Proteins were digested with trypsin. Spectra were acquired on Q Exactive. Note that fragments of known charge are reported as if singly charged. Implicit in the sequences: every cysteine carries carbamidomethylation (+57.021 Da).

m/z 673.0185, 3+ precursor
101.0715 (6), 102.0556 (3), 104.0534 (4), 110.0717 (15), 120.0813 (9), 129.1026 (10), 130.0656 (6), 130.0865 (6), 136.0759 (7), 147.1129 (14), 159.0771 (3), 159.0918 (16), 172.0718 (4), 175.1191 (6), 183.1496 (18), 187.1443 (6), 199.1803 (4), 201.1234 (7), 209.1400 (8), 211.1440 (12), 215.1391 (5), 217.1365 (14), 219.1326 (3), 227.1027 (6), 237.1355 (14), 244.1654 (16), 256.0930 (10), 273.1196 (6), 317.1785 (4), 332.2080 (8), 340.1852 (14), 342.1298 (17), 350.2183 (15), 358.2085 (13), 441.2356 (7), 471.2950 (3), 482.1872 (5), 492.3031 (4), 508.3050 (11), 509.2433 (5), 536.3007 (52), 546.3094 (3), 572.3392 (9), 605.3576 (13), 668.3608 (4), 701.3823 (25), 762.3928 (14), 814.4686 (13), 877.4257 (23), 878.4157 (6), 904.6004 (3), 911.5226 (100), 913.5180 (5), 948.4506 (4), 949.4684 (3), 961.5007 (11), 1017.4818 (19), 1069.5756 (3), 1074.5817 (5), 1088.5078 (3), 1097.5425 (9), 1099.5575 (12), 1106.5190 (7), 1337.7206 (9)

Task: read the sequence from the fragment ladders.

Charge 3+ and m/z 673.0185 put the neutral mass of the precursor at 2016.034 Da.

From the C-terminus, the y series, with water plus one proton (19.018) as its origin:
y1 147.1129: +128.0951 = K
y2 244.1654: +97.0525 = P
y3 358.2085: +114.0431 = N
y4 471.2950: +113.0865 = L/I
y5 572.3392: +101.0442 = T
y6 701.3823: +129.0431 = E
y7 814.4686: +113.0863 = L/I
y8 911.5226: +97.0540 = P
y10 1069.5756: +158.0530 = possibly A + S, or G + T (order not shown)
Delta mass, final y ion to intact peptide (MH+): 947.47 = a gap of unknown composition

The b series goes from the N-terminus, and its starting value is a proton (1.007):
b2 237.1355: +236.1282 = possibly H + V (order not shown)
b3 350.2183: +113.0828 = L/I
b4 536.3007: +186.0824 = W
b6 762.3928: +226.0921 = possibly E + P (order not shown)
b7 877.4257: +115.0329 = D
b8 948.4506: +71.0249 = A
b10 1106.5190: +158.0684 = possibly A + S, or G + T (order not shown)

What the steps support is [gap 236.1282]LW[gap 226.0921]DA[gap 158.0684]PLETLNPK; they leave the rest open. L is written for L/I.

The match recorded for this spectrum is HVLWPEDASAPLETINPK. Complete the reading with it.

236.1282 = HV (calculated 236.127)
226.0921 = PE (calculated 226.095)
158.0684 = SA (calculated 158.069)
Total: 2016.032 Da calculated, 2016.034 Da from the precursor.

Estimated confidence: 0.99
Peak annotations: 147.11 is y1 | 244.17 is y2 | 358.21 is y3 | 471.30 is y4 | 572.34 is y5 | 701.38 is y6 | 814.47 is y7 | 911.52 is y8 | 1069.58 is y10 | 237.14 is b2 | 350.22 is b3 | 536.30 is b4 | 317.18 is b5^2 | 762.39 is b6 | 877.43 is b7 | 948.45 is b8 | 1106.52 is b10 | 129.10 is y1-H2O | 130.09 is y1-NH3 | 332.21 is b3-H2O | 1017.48 is b9-H2O | 509.24 is b9-H2O^2 | 1088.51 is b10-H2O | 209.14 is a2 | 508.31 is a4 | 159.08 is int(AS) | 183.15 is int(PL-CO) | 187.14 is int(TI-CO) | 211.14 is int(PL) | 215.14 is int(TI) | 227.10 is int(PE) | 340.19 is int(PLE) | 342.13 is int(PED) | 441.24 is int(PLET) | 668.36 is int(PLETIN) | 102.06 is Imm-E | 110.07 is Imm-H | 159.09 is Imm-W